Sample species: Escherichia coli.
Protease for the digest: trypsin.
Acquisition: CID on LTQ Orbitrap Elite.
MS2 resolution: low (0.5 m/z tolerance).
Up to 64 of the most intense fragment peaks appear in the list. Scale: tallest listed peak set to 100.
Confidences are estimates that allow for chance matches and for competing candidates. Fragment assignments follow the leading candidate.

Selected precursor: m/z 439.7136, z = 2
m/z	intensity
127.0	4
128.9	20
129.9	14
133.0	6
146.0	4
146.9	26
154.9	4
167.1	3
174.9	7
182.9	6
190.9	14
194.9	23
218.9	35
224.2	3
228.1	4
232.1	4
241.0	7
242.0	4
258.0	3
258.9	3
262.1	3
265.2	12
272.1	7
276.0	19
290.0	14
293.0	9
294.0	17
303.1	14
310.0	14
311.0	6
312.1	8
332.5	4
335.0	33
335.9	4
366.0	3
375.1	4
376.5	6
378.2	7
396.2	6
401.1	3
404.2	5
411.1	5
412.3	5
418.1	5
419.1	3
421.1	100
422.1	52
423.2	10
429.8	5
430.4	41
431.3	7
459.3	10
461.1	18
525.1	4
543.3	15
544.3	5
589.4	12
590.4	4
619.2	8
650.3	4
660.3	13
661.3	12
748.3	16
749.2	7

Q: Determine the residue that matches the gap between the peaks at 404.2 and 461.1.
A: Taking the difference yields 56.9, in agreement with glycine (G), residue mass 57.0.

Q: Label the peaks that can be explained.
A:
174.9  y1
232.1  y2
303.1  y3
404.2  y4
461.1  y5
660.3  y7
218.9  b2
290.0  b3
418.1  b4
401.1  b4-NH3
190.9  a2
262.1  a3
619.2  a7
430.4  p-H2O²⁺

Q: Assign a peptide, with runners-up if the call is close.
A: M[Oxidation]AAQGTAGR, probability 0.99

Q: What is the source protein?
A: tRNA N6-adenosine threonylcarbamoyltransferase (tsaD, Q8XBK3), residues 186 to 194.

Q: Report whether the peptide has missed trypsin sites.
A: No missed cleavages.